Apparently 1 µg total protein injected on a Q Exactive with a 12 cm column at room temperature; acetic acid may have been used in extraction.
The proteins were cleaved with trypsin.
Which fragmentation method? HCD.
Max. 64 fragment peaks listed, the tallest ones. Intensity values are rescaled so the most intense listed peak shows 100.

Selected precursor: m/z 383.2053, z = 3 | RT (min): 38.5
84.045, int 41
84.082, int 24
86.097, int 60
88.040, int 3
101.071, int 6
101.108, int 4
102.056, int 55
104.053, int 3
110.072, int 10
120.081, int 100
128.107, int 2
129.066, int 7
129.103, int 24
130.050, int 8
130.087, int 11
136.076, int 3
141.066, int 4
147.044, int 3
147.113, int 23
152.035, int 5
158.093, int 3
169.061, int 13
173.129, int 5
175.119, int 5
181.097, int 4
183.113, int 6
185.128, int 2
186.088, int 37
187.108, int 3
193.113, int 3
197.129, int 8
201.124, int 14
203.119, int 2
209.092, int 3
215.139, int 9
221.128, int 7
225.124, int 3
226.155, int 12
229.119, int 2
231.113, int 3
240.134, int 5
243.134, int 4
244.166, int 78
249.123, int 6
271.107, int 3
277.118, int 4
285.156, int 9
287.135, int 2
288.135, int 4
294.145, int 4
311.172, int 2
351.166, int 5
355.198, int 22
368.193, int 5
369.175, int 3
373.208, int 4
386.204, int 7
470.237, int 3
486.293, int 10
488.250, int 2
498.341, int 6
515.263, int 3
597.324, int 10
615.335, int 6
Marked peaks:
147.113 → y(1)
244.166 → y(2)
373.208 → y(3)
187.108 → y(3)²⁺
486.293 → y(4)
615.335 → y(5)
186.088 → b(2)
285.156 → b(3)
386.204 → b(4)
129.103 → y(1)-H2O
130.087 → y(1)-NH3
226.155 → y(2)-H2O
355.198 → y(3)-H2O
597.324 → y(5)-H2O
169.061 → b(2)-NH3
368.193 → b(4)-H2O
369.175 → b(4)-NH3
515.263 → b(5)-H2O
158.093 → a(2)
173.129 → VT-CO internal
183.113 → VT-H2O internal
201.124 → VT internal
215.139 → EL-CO internal
221.128 → TF-CO internal
225.124 → EL-H2O internal
231.113 → TF-H2O internal
243.134 → EL internal
249.123 → TF internal
277.118 → FE internal
84.045 → immonium E-H2O
84.082 → immonium K-NH3
86.097 → immonium L/I
101.071 → immonium Q
101.108 → immonium K
102.056 → immonium E
120.081 → immonium F
ID: GQVTFELEPK
P(correct): 99%
Lower-ranked matches: none found
Modifications: none
Molecular formula: C52H82N12O17
Mass error: +1.7 ppm
Cleavages seen: 8 of 9
Observed mass: 1146.594 Da